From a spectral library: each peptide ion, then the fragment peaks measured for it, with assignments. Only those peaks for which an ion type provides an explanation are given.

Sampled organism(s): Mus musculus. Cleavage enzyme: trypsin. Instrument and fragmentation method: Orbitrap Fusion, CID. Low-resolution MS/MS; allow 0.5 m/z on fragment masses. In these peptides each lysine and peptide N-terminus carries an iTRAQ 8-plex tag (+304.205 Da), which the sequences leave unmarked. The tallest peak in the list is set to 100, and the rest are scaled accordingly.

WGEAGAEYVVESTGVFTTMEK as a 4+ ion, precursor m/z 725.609
```
[451.3] 37 y1
[580.4] 75 y2
[608.9] 49 y8^2
[659.4] 42 b3-H2O or y9^2
[683.9] 67 b10^2
[702.9] 61 y10^2
[711.4] 27 y3
[748.4] 39 b4 or b11^2
[767.4] 63 y11^2
[791.9] 23 b12^2
[817.0] 100 y12^2
[833.4] 44 b13-H2O^2
[866.5] 52 y13^2
[948.1] 33 y14^2
[1005.5] 41 b7
[1012.6] 20 y15^2
[1168.7] 18 b8
```
Probability correct: 0.99